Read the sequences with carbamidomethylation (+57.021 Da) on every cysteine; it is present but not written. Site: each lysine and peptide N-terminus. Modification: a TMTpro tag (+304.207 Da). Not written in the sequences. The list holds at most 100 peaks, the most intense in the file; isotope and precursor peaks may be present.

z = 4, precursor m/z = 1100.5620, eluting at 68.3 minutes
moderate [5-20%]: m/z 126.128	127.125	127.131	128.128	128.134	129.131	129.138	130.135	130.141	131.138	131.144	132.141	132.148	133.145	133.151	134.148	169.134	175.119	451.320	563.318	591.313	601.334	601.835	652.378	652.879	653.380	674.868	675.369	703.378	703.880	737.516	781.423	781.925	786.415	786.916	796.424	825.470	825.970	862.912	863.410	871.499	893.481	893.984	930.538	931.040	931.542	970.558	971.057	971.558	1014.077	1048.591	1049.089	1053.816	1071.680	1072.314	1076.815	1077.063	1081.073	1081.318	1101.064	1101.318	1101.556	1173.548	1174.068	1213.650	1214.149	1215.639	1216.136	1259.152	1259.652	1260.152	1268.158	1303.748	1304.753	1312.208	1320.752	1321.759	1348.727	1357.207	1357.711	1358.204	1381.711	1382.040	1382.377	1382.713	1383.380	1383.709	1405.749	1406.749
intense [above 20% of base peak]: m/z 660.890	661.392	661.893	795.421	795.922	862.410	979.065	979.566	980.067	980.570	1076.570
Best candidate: RGPLSQNGSFGPSPVSGGECS[Phospho]PPLTVEPPVRPLSATLNR [0.85]
PTMs: phosphorylation on S21
Theoretical neutral mass: 4398.2116 Da
Matched intensity: 67%
Protein match: Transport and Golgi organization protein 1 homolog (MIA3, Q5JRA6)
Protein positions: 1658-1696
Species: Homo sapiens
Peak assignments: y1 (175.12); y8 (871.50); y12^2 (660.89); y15^2 (825.47); y17^2 (930.54); y18^2 (979.07); b9^2 (601.33); b10 (1348.73); b10^2 (674.87); b11 (1405.75); b11^2 (703.38); b13^2 (795.42); b15^2 (893.48); y12-17 (1303.75); y12-17^2 (652.38); y18-17^2 (970.56); b13-18^2 (786.42); reporter ion (126.13); reporter ion (127.13); reporter ion (127.13); reporter ion (128.13); reporter ion (128.13); reporter ion (129.13); reporter ion (129.14); reporter ion (130.14); reporter ion (130.14); reporter ion (131.14); reporter ion (131.14); reporter ion (132.14); reporter ion (132.15); reporter ion (133.15); reporter ion (133.15); reporter ion (134.15); b9^2 M+1 (601.84); y12-17^2 M+1 (652.88); y12-17^2 M+2 (653.38); y12^2 M+1 (661.39); y12^2 M+2 (661.89); b10^2 M+1 (675.37); b11^2 M+1 (703.88); b13-18^2 M+1 (786.92); b13^2 M+1 (795.92); b13^2 M+2 (796.42); y15^2 M+1 (825.97); b15^2 M+1 (893.98); y17^2 M+1 (931.04); y17^2 M+2 (931.54); y18-17^2 M+1 (971.06); y18-17^2 M+2 (971.56); y18^2 M+1 (979.57); y18^2 M+2 (980.07); y18^2 M+3 (980.57); y12-17 M+1 (1304.75); b11 M+1 (1406.75)

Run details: Derived from Homo sapiens. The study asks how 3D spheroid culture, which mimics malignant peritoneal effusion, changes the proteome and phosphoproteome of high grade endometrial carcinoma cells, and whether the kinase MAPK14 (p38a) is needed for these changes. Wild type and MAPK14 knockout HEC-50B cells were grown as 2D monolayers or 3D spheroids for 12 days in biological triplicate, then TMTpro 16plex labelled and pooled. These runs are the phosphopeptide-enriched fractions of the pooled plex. Conditions of this sample: strain: HEC-50B; material: cells; time: 12 days culture; extract: phosphopeptides (Fe-NTA enrichment); mixed conditions: wild type and MAPK14 knockout, 2D monolayer and 3D spheroid; fraction: 1. Protease: trypsin. The instrument in this experiment was Orbitrap Exploris 480; ions were fragmented by HCD.